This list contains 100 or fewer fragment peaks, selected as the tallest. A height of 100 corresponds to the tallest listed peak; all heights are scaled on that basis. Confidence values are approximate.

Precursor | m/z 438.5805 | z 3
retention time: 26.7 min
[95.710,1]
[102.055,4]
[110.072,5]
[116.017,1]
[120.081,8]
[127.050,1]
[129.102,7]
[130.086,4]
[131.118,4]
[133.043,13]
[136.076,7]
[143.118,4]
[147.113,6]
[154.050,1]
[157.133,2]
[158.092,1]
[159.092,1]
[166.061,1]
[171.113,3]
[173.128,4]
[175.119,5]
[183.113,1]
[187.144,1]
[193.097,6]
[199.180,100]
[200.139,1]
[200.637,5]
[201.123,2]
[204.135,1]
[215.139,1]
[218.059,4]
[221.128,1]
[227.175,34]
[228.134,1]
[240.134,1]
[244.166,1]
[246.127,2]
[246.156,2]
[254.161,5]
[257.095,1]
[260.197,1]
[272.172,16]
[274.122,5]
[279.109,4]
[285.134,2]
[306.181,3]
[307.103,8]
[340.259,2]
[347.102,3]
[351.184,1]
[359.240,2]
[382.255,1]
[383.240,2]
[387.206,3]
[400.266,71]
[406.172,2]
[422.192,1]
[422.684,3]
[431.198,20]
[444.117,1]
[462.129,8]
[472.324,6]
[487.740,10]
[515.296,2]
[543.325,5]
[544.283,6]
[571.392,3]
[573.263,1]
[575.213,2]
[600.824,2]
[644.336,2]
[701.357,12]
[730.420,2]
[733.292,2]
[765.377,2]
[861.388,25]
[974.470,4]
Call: LLLIC(+57.02)GEDPRK (99%)
Modified residues: carbamidomethylation on C5
Elemental formula: C57H100N16O17S
Error: +1.8 ppm
Matched intensity: 73%
Cleavages seen: 9 of 10
Protein: Biotin and thiamin synthesis associated (Cthe_0654, A3DD60)
Species: Acetivibrio thermocellus
What each peak is: a2 (199.180) | y3 (400.266) | b2 (227.175) | y7 (861.388) | y7++ (431.198) | imm(C(cam)) (133.043) | y6 (701.357) | y8++ (487.740) | int C(+57.02)GED (462.129) | y1-H2O (129.102) | y1 (147.113) | y9++ (544.283) | y3++ (200.637) | int IC(+57.02) (274.122) | int PR (254.161) | y8 (974.470) | imm(E) (102.055) | y1-NH3 (130.086) | int C(+57.02)G (218.059) | int LIC(+57.02) (387.206) | int C(+57.02)GE (347.102) | y7-NH3++ (422.684) | b3 (340.259) | y3-NH3 (383.240) | y5 (644.336) | int IC(+57.02)-CO (246.127) | y4 (515.296) | y10++ (600.824) | y7-H2O++ (422.192) | y3-H2O (382.255) | y6++ (351.184)

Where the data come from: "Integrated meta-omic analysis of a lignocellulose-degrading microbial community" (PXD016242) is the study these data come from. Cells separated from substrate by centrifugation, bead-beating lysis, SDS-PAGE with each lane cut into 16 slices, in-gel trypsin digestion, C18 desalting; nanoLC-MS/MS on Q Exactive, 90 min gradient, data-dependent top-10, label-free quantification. Sample conditions: organism: SEM1b microbial consortium (Ruminiclostridium thermocellum, Coprothermobacter proteolyticus, Methanothermobacter thermautotrophicus and others); material: cells from culture; medium: spruce cellulose medium; time: 23 h. Proteolysis was carried out with trypsin. Fragment spectra were generated by HCD and measured on Q Exactive.